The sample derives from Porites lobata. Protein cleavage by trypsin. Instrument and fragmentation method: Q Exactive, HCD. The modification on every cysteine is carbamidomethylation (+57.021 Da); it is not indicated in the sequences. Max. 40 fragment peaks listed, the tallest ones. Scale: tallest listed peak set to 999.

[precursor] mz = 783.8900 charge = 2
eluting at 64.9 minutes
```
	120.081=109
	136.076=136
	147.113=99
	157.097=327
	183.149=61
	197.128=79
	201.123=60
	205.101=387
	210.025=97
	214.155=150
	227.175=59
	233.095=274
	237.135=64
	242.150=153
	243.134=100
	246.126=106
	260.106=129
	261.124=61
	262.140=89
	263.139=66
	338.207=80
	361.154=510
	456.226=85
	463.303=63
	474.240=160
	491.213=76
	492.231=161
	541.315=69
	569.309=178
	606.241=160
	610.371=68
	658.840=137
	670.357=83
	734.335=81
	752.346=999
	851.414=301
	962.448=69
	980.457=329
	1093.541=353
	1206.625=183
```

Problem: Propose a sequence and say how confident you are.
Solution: TMQLLEVPYTEDK
Certainty: confident
Lower-ranked matches: none close

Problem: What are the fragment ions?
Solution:
m/z 136.08: immonium Y
m/z 147.11: y1
m/z 197.13: internal VP
m/z 205.10: a2
m/z 214.16: internal QL-CO
m/z 227.18: internal LL
m/z 233.10: b2
m/z 242.15: internal QL
m/z 243.13: internal LE
m/z 260.11: internal MQ
m/z 261.12: internal PY
m/z 262.14: y2
m/z 361.15: b3
m/z 456.23: b4-H2O
m/z 474.24: b4
m/z 491.21: internal PYTE
m/z 492.23: y4
m/z 569.31: b5-H2O
m/z 606.24: internal PYTED
m/z 658.84: y11-H2O++
m/z 734.34: y6-H2O
m/z 752.35: y6
m/z 851.41: y7
m/z 962.45: y8-H2O
m/z 980.46: y8
m/z 1093.54: y9
m/z 1206.63: y10

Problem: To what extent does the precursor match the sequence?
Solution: Error +0.5 ppm vs. calculated m/z 783.8896.

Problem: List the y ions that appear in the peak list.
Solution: y1, y2, y4, y6, y7, y8, y9 and y10.

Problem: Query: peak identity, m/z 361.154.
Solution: m/z 361.154, ion b3, the first 3 residues (TMQ), charge 1+.

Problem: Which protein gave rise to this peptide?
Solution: phenylalanine--tRNA ligase (PLOB_00018473, A0ABN8RBQ6), residues 321 to 333.